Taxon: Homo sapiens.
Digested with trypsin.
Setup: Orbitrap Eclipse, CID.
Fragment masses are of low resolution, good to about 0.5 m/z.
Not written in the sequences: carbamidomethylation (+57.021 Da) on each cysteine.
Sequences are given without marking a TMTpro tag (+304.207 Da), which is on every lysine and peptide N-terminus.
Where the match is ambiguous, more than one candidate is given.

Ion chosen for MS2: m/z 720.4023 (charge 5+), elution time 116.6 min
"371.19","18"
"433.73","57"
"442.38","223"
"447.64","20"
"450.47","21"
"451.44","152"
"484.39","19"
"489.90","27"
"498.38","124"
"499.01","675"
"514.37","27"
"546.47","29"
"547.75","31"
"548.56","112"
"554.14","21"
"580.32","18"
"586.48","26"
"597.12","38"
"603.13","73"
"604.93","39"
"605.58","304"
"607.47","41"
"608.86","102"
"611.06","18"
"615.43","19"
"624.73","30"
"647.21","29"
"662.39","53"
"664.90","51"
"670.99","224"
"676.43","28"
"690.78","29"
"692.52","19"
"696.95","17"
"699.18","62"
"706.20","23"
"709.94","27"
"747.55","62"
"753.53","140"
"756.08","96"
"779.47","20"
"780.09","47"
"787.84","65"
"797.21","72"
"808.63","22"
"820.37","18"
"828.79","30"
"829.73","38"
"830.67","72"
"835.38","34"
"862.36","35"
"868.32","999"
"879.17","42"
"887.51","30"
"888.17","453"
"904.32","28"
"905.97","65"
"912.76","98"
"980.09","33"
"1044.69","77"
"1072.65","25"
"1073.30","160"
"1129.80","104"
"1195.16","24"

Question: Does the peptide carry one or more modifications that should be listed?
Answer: No, nothing to report.

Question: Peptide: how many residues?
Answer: Its length is 21 residues.

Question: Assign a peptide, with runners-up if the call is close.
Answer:
* EKPSYDTETDPSEGLMNVLKK	99%

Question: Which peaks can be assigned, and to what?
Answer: 442.38: y2^2+; 451.44: y1; 499.01: y3^2+; 548.56: y4^2+; 605.58: y5^2+; 608.86: y11^3+; 670.99: y6^2+; 756.08: y8^2+; 888.17: b10^2+; 912.76: y11^2+; 980.09: b12^2+; 1044.69: b13^2+; 1073.30: b14^2+; 1129.80: b15^2+; 1195.16: b16^2+

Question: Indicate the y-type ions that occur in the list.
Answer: y1, y2, y3, y4, y5, y6, y8 and y11.

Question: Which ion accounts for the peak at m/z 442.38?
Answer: That's y2^2+ at m/z 442.38, in other words the last 2 residues (KK), charge 2+.

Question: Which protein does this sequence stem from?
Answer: Calcyclin-binding protein (CACYBP, Q9HB71), residues 177 to 197.

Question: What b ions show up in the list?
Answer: b10, b12, b13, b14, b15 and b16.